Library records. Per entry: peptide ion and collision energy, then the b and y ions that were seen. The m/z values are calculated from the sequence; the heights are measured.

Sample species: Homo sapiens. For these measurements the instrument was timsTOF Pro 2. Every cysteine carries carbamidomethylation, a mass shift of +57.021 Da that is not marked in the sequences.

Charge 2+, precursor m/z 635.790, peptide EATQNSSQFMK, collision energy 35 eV
278.15 92 y(2)
425.22 39 y(3)
553.28 9 y(4)
640.31 100 y(5)
727.34 10 y(6)
841.39 95 y(7)
969.45 30 y(8)
993.43 94 b(9)
1070.49 19 y(9)
1141.53 49 y(10)

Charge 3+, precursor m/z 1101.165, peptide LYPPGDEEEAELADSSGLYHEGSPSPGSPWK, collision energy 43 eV
374.21 77 b(3)
430.24 30 y(3)
671.35 78 y(6)
843.40 95 y(16)^2
855.44 64 y(8)
1101.01 100 y(21)^2
1101.47 72 b(10)
1230.52 41 b(11)
1272.56 57 b(24)^2
1330.09 65 y(25)^2
1464.64 65 y(28)^2
1513.17 51 y(29)^2

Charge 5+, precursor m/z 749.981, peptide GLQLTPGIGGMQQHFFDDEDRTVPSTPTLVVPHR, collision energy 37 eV
409.23 61 y(3)
459.78 77 y(8)^2
508.30 71 y(4)
513.30 100 b(5)
607.37 51 y(5)
651.88 13 y(12)^2
720.45 43 y(6)
821.50 96 y(7)
1036.48 93 b(19)^2
1091.05 77 y(19)^2

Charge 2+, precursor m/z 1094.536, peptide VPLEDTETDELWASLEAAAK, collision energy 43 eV
360.22 100 y(4)
439.26 44 b(4)
554.28 52 b(5)
602.35 70 y(6)
655.33 66 b(6)
689.38 38 y(7)
760.42 32 y(8)
784.37 99 b(7)
946.50 49 y(9)
1129.49 56 b(10)
1188.63 30 y(11)
1242.57 12 b(11)
1404.70 47 y(13)
1499.69 63 b(13)
1634.79 58 y(15)

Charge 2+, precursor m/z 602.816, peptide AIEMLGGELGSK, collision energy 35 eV
234.14 30 y(2)
291.17 25 y(3)
314.17 36 b(3)
404.25 19 y(4)
445.21 21 b(4)
533.29 41 y(5)
590.31 36 y(6)
647.34 100 y(7)
760.42 43 y(8)
891.46 17 y(9)
1020.50 83 y(10)

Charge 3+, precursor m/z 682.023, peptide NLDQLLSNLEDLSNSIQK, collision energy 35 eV
343.16 100 b(3)
475.29 74 y(4)
584.30 99 b(5)
676.36 19 y(6)
697.39 46 b(6)
784.42 37 b(7)
1011.55 69 b(9)

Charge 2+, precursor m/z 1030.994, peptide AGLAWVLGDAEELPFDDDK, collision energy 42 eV
492.19 37 y(4)
499.27 62 b(5)
598.33 38 b(6)
639.26 47 y(5)
711.42 45 b(7)
736.31 100 y(6)
768.44 38 b(8)
849.40 46 y(7)
883.47 19 b(9)
1107.48 40 y(9)
1178.52 66 y(10)
1212.59 45 b(12)
1325.67 38 b(13)
1350.57 67 y(12)
1463.65 37 y(13)
1562.72 33 y(14)

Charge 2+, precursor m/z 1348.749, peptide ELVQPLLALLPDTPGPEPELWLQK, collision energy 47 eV
574.33 77 y(4)
793.48 61 b(7)
864.52 100 b(8)
1090.69 41 b(10)
1293.68 82 y(11)

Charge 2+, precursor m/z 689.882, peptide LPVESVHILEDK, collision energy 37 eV
262.14 57 y(2)
391.18 60 y(3)
439.26 56 b(4)
504.27 100 y(4)
526.29 23 b(5)
617.35 17 y(5)
625.36 28 b(6)
754.41 76 y(6)
762.41 39 b(7)
853.48 12 y(7)
875.50 18 b(8)
940.51 47 y(8)
988.58 48 b(9)
1069.55 29 y(9)
1117.63 18 b(10)
1168.62 47 y(10)
1265.67 57 y(11)

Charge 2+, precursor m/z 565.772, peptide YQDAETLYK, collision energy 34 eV
310.18 63 y(2)
524.31 93 y(4)
653.35 49 y(5)
724.39 83 y(6)
839.41 100 y(7)
967.47 67 y(8)

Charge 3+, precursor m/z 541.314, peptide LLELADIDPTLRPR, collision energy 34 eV
356.22 74 b(3)
370.23 98 y(6)^2
469.30 63 b(4)
577.32 42 y(10)^2
633.86 20 y(11)^2
642.40 72 y(5)
655.37 26 b(6)
698.38 100 y(12)^2
739.46 95 y(6)
854.48 45 y(7)
1153.63 10 y(10)

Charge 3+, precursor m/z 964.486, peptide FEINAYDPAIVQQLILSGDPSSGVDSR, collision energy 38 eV
277.12 50 b(2)
377.18 41 y(3)
390.20 46 b(3)
402.70 68 y(8)^2
504.25 48 b(4)
532.24 42 y(11)^2
533.27 37 y(5)
575.28 56 b(5)
588.78 46 y(12)^2
620.30 35 y(6)
645.32 55 y(13)^2
701.86 67 y(14)^2
707.33 12 y(7)
738.35 37 b(6)
765.89 50 y(15)^2
804.38 39 y(8)
853.37 37 b(7)
919.41 86 y(9)
936.00 42 y(18)^2
976.43 100 y(10)
1021.46 37 b(9)
1063.47 34 y(11)
1134.55 37 b(10)
1159.09 66 y(22)^2
1176.55 38 y(12)
1233.61 25 b(11)
1289.63 39 y(13)
1402.72 41 y(14)
1602.82 6 b(14)

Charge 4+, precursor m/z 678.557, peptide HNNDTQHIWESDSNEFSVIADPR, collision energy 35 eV
272.17 35 y(2)
387.20 54 y(3)
424.18 100 b(7)^2
458.24 59 y(4)
480.72 80 b(8)^2
481.18 23 b(4)
571.32 51 y(5)
582.23 79 b(5)
638.28 97 b(10)^2
670.39 74 y(6)
710.29 43 b(6)
739.31 65 b(12)^2
757.42 20 y(7)
782.82 35 b(13)^2
839.85 45 b(14)^2
847.34 45 b(7)
904.37 53 b(15)^2
904.49 19 y(8)
960.43 81 b(8)
1146.51 24 b(9)
1275.55 16 b(10)

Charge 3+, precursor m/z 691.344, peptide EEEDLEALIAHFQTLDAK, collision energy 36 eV
338.19 37 y(6)^2
446.26 44 y(4)
480.25 86 y(8)^2
515.77 60 y(9)^2
572.31 100 y(10)^2
616.25 57 b(5)
628.85 54 y(11)^2
664.37 45 y(12)^2
675.37 53 y(6)
728.89 55 y(13)^2
785.44 30 y(14)^2
822.44 66 y(7)
842.95 64 y(15)^2
929.41 29 b(8)
959.49 16 y(8)
1030.53 34 y(9)
1327.74 17 y(12)